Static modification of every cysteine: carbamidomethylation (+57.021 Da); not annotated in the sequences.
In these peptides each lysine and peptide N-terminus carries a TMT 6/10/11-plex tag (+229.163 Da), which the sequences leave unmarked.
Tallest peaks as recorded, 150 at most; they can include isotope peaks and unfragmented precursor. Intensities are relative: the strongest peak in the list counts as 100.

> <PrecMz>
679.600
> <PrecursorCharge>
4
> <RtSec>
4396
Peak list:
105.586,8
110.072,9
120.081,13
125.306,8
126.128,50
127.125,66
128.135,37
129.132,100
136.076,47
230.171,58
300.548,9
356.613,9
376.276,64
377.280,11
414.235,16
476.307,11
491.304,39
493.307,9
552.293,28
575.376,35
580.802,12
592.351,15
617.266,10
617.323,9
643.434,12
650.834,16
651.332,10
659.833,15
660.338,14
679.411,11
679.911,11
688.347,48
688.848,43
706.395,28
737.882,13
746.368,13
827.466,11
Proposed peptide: FVVHDFEGTGGVALGMYNTDK [secure]
Modified residues: only the fixed ones
Calculated mass: 2714.3780 Da
Explained intensity: 88%
Bond coverage: 12 of 20
Protein: Isocitrate dehydrogenase [NADP] (idh1, Q802Y2)
Residues: 181-201
Neutral mass: 2714.371 Da
What each peak is: 110.072 = imm. H | 120.081 = imm. F | 126.128 = tag reporter | 127.125 = tag reporter | 128.135 = tag reporter | 129.132 = tag reporter | 136.076 = imm. Y | 230.171 = cleaved tag | 376.276 = y1+ | 377.280 = y1+ iso1 | 414.235 = b5++ | 476.307 = b2+ | 491.304 = y2+ | 552.293 = b7++ | 575.376 = b3+ | 580.802 = b8++ | 592.351 = y3+ | 650.834 = b10-H2O++ | 651.332 = b10-H2O++ iso1 | 659.833 = b10++ | 660.338 = b10++ iso1 | 688.347 = b11++ | 688.848 = b11++ iso1 | 706.395 = y4+ | 737.882 = b12++ | 827.466 = b5+

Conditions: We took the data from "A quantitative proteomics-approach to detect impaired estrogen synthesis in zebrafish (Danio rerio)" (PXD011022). organism=Danio rerio. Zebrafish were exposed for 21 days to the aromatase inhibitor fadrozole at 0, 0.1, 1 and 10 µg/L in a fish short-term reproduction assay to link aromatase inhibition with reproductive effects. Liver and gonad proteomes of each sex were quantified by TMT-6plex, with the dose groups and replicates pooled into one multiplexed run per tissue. Sample details: material: testis; time: 21 days exposure. Digest: trypsin. The measurements were made on Q Exactive.